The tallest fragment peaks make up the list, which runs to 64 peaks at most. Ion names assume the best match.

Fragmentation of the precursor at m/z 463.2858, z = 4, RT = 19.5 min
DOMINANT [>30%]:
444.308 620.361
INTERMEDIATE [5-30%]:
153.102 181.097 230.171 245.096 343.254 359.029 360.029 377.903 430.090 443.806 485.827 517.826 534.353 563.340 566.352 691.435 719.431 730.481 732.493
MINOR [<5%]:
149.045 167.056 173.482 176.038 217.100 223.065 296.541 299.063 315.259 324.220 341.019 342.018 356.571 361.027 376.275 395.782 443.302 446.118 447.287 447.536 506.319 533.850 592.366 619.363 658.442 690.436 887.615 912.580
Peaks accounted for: 376.275 is y(1); 395.782 is y(3)(2+); 887.615 is y(4); 444.308 is y(4)(2+); 296.541 is y(4)(3+); 517.826 is y(5)(2+); 566.352 is y(6)(2+); 377.903 is y(6)(3+); 343.254 is b(1); 506.319 is b(2); 563.340 is b(3); 620.361 is b(4); 719.431 is b(5); 485.827 is y(5)-CH4SO(2+); 534.353 is y(6)-CH4SO(2+); 315.259 is a(1); 592.366 is a(4); 691.435 is a(5); 447.287 is p-CH4SO(4+); 217.100 is int. PM(ox)-CO; 245.096 is int. PM(ox); 230.171 is cleaved tag; 447.536 is p-CH4SO(4+) 13C
Likeliest peptide: (tmt)-IYGGVPM(ox)PGK(tmt)K(tmt)
Certainty: almost certain
Modifications: a TMT 6/10/11-plex tag on the N-terminus, oxidation on M7, a TMT 6/10/11-plex tag on K10 and a TMT 6/10/11-plex tag on K11 | Chemical formula: C77[13C]12H147N16[15N]3O20S | Theoretical neutral mass: 1849.1104 Da | Precursor error: +2.0 ppm | Share of listed intensity explained: 73% | Protein: Fungal lipase-type domain-containing protein (CHLRE_09g390615v5, A0A2K3DE56) | Precursor neutral mass: 1849.114 Da

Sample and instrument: Sample source (organism): Chlamydomonas reinhardtii. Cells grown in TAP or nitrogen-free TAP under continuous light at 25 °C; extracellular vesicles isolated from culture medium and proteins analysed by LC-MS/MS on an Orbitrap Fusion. The sample: material: extracellular vesicles from culture medium. Digestion enzyme: trypsin. Fragment spectra were generated by HCD and measured on Orbitrap Fusion.